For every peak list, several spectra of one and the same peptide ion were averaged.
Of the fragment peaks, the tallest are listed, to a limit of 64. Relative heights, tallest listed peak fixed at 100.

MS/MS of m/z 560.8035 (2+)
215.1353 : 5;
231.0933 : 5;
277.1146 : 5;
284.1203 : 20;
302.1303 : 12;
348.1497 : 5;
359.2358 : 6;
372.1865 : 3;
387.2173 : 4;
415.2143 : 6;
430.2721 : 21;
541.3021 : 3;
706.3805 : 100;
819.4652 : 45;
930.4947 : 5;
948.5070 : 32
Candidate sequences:
1) ATEIFEAIAR, probability 99%
PTMs: none | Theoretical neutral mass: 1119.5924 Da | Order not shown by the fragments: A1-T2, F5-E6, I8-R10
Peak identities:
- 359.24: y3
- 430.27: y4
- 706.38: y6
- 819.47: y7
- 948.51: y8
- 302.13: b3
- 415.21: b4
- 541.30: y5-H2O
- 930.49: y8-H2O
- 284.12: b3-H2O
- 387.22: a4
- 231.09: int(TE)
- 277.11: int(FE)
- 348.15: int(FEA)

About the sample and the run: The sample was taken from Zea mays. Fragment ions were generated by CID.